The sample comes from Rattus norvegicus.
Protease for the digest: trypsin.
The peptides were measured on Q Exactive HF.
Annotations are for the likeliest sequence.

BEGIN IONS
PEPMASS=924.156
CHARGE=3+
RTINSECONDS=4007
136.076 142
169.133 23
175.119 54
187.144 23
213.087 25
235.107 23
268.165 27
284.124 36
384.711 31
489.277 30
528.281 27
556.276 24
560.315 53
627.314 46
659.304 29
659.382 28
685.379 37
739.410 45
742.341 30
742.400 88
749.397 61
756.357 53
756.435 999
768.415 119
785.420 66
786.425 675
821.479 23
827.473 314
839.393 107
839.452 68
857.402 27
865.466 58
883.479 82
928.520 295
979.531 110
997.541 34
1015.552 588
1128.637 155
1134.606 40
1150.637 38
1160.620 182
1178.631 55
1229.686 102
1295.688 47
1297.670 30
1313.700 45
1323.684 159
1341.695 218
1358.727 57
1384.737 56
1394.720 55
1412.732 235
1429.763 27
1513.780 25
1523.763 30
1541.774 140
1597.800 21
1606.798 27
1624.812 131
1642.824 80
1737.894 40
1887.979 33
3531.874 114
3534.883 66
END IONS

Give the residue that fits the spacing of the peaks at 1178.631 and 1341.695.
It works out to 163.064, which fits tyrosine (Y) (residue mass 163.063).

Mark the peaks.
175.119 [y1]; 489.277 [y4]; 560.315 [y5]; 659.382 [y6]; 756.435 [y7]; 827.473 [y8]; 928.520 [y9]; 1015.552 [y10]; 1128.637 [y11]; 1229.686 [y12]; 1358.727 [y13]; 1429.763 [y14]; 1887.979 [y18]; 685.379 [b6]; 786.425 [b7]; 883.479 [b8]; 1178.631 [b11]; 1341.695 [b12]; 1412.732 [b13]; 1541.774 [b14]; 1642.824 [b15]; 739.410 [y7-NH3]; 997.541 [y10-H2O]; 768.415 [b7-H2O]; 384.711 [b7-H2O++]; 865.466 [b8-H2O]; 1160.620 [b11-H2O]; 1323.684 [b12-H2O]; 1394.720 [b13-H2O]; 1523.763 [b14-H2O]; 1624.812 [b15-H2O]; 1737.894 [b16-H2O]; 1150.637 [a11]; 1313.700 [a12]; 1384.737 [a13]; 1513.780 [a14]; 235.107 [int YA]; 268.165 [int PLG]; 556.276 [int PPPTY]; 627.314 [int PPPTYA]; 659.304 [int PPTYAE]; 136.076 [Y immonium]

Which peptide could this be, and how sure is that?
RPLGNFTPPPTYAETLSTAPVASQVR
Confidence: near certain, 99%
Could also be: n/a

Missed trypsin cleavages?
Missed cleavages: none.

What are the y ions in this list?
y1, y4, y5, y6, y7, y8, y9, y10, y11, y12, y13, y14 and y18.